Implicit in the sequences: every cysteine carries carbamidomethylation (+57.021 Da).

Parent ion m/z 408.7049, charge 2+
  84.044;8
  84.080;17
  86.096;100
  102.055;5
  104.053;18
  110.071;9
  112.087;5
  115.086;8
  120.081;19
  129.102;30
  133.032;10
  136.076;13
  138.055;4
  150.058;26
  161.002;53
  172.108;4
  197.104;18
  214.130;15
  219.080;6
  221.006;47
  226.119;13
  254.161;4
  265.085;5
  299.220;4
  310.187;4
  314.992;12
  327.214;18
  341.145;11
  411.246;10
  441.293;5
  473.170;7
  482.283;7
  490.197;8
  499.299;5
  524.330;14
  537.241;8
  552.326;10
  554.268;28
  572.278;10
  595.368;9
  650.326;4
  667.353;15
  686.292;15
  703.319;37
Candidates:
- LGRPQDM: 60%
- something unlisted: 40%
Measured neutral mass: 815.395 Da
Labelled peaks: 150.058 y1; 265.085 y2; 490.197 y4; 703.319 y6; 327.214 b3; 552.326 b5; 667.353 b6; 473.170 y4-NH3; 686.292 y6-NH3; 310.187 b3-NH3; 650.326 b6-NH3; 299.220 a3; 524.330 a5; 214.130 internal GR; 226.119 internal PQ; 254.161 internal RP; 341.145 internal PQD; 84.044 imm Q-NH3; 86.096 imm L/I; 104.053 imm M; 112.087 imm R-NH3

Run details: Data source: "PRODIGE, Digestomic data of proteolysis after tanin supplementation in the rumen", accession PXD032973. Material from Medicago x varia was analysed. No digest: the peptides were measured without adding a protease.